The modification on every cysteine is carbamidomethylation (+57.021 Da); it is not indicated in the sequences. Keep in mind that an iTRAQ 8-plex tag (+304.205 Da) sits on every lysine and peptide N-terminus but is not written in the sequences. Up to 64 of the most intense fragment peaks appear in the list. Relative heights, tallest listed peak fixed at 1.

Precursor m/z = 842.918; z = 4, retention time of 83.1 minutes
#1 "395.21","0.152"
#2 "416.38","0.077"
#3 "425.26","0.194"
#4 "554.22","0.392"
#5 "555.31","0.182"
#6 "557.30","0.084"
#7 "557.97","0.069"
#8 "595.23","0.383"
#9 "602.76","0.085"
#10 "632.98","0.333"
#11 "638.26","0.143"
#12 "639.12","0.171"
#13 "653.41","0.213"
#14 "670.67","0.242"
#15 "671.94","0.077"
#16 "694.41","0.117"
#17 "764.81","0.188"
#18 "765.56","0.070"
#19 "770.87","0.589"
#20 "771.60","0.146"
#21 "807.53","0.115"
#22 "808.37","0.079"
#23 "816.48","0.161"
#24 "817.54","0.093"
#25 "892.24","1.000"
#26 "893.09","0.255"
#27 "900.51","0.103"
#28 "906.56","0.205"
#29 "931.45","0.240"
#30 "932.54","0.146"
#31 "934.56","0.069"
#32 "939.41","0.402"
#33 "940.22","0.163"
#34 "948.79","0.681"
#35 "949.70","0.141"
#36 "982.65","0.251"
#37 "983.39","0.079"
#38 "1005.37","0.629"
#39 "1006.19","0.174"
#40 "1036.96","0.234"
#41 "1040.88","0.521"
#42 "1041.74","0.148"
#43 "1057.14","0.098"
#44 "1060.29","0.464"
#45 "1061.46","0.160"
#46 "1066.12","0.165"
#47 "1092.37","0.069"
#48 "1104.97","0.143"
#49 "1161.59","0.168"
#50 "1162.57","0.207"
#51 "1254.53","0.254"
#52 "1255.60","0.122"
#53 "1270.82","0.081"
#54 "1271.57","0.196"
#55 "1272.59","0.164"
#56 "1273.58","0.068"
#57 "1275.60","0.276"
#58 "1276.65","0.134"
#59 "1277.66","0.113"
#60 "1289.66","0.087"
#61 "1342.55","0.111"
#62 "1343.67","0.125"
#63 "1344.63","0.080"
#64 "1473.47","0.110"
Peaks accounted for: 425.26 is y3, 554.22 is y4, 653.41 is y5, 816.48 is y6, 931.45 is y7, 1060.29 is y8, 1161.59 is y9, 1289.66 is y10, 602.76 is b8(2+), 1275.60 is b9, 638.26 is b9(2+), 770.87 is b12(2+), 892.24 is b14(2+), 1005.37 is b16(2+), 1040.88 is b17(2+), 1271.57 is y10-H2O, 1342.55 is y11-H2O, 671.94 is y11-H2O(2+), 948.79 is b15(2+) or y25(3+), 555.31 is y4 isotope, 817.54 is y6 isotope, 932.54 is y7 isotope, 1061.46 is y8 isotope, 1272.59 is y10-H2O isotope, 1276.65 is b9 isotope
Suggested sequence: YGGQEHLDAPPAELLLAQTEDYVEYSR
Confidence: confident, 99%
Alternative assignments: nothing close
Mods: only the fixed ones | Formula: C143[13C]7H226N37[15N]O50 | Monoisotopic mass: 3367.6515 Da | Bonds covered: 13 of 26 | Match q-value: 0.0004 | Precursor neutral mass: 3367.643 Da | Residues whose order the peaks leave open: Y1-D8, P10-A12, E13-L14, Y25-R27

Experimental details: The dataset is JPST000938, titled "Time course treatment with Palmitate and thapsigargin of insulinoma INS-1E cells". Species: Rattus rattus. Experimental condition: material: INS-1E insulinoma cells; strain: INS-1E. The protease used was trypsin. Run on LTQ Orbitrap Velos, fragmented with CID. MS2 resolution: low (0.5 m/z tolerance).